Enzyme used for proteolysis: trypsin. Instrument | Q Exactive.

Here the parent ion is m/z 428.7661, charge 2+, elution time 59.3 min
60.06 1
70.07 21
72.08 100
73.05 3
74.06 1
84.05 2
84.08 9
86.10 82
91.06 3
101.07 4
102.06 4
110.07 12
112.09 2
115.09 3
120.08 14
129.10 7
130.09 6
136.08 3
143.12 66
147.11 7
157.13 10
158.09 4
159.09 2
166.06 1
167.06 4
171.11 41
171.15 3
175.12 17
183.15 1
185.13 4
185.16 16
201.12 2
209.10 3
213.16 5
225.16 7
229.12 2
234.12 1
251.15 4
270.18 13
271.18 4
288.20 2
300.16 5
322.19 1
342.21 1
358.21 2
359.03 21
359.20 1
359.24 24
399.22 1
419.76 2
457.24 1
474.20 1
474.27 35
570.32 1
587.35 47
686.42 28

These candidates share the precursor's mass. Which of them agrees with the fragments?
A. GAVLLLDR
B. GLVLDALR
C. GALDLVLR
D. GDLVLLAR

B, which is GLVLDALR. Match counts for b and y ions: 1 for A, 8 for B, 2 for C and 2 for D.

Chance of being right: 99%
Fragment ions: 72.08 imm(V), 86.10 imm(L/I), 112.09 imm(R-NH3), 143.12 a2, 157.13 internal-AL-CO, 158.09 y1-NH3, 171.11 b2, 175.12 y1, 185.13 internal-AL, 185.16 internal-LV-CO, 201.12 internal-LD-CO, 213.16 internal-LV, 229.12 internal-LD, 270.18 b3, 271.18 y2-NH3, 288.20 y2, 300.16 internal-LDA, 342.21 y3-NH3, 359.24 y3, 399.22 internal-VLDA, 419.76 prec-H2O^2+, 457.24 y4-NH3, 474.27 y4, 570.32 y5-NH3, 587.35 y5, 686.42 y6